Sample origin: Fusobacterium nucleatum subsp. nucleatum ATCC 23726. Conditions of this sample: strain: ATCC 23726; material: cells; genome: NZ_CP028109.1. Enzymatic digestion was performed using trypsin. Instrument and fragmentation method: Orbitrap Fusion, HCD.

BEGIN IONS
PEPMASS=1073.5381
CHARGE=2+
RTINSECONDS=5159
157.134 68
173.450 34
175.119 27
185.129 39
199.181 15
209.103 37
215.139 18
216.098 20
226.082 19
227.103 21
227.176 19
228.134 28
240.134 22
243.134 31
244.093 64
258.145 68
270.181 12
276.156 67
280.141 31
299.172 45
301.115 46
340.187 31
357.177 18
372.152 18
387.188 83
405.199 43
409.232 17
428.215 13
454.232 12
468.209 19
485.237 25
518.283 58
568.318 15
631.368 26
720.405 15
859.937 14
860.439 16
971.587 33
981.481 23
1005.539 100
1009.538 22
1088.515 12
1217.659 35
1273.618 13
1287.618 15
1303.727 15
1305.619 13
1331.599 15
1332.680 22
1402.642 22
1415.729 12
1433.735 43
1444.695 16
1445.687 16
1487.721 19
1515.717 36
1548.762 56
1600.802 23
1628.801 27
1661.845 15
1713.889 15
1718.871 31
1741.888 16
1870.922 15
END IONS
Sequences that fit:
- AINEGIDTDMDRAIIIEEK (confident)
Modifications: none
Monoisotopic mass: 2145.0623 Da
Precursor error: -0.3 ppm
Backbone bonds with an ion: 15 of 18
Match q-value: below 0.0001
From protein: Enoyl-CoA hydratase/isomerase family protein (crt, D5RAC1)
Observed mass: 2145.062 Da
Stretches of unproven order: A1-I2, M10-D11, E18-K19
Identified fragments: a2 at 157.134; b2 at 185.129; II-CO internal at 199.181; IE-CO internal at 215.139; NE-CO internal at 216.098; NE-H2O internal at 226.082; II internal at 227.176; IN internal at 228.134; IE internal at 243.134; NE internal at 244.093; y2-H2O at 258.145; y2 at 276.156; b3 at 299.172; NEG internal at 301.115; INE internal at 357.177; y3-H2O at 387.188; y3 at 405.199; b4 at 428.215; b5-NH3 at 468.209; b5 at 485.237; y4 at 518.283; y5 at 631.368; y15++ at 859.937; y15++ 13C at 860.439; y8 at 971.587; y17++ at 981.481; y10 at 1217.659; b12 at 1331.599; y11 at 1332.680; b13 at 1402.642; y12-H2O at 1415.729; y12 at 1433.735; a14 at 1487.721; b14 at 1515.717; y13 at 1548.762; a15 at 1600.802; b15 at 1628.801; y14 at 1661.845; a16 at 1713.889; y15 at 1718.871; b16 at 1741.888; b17 at 1870.922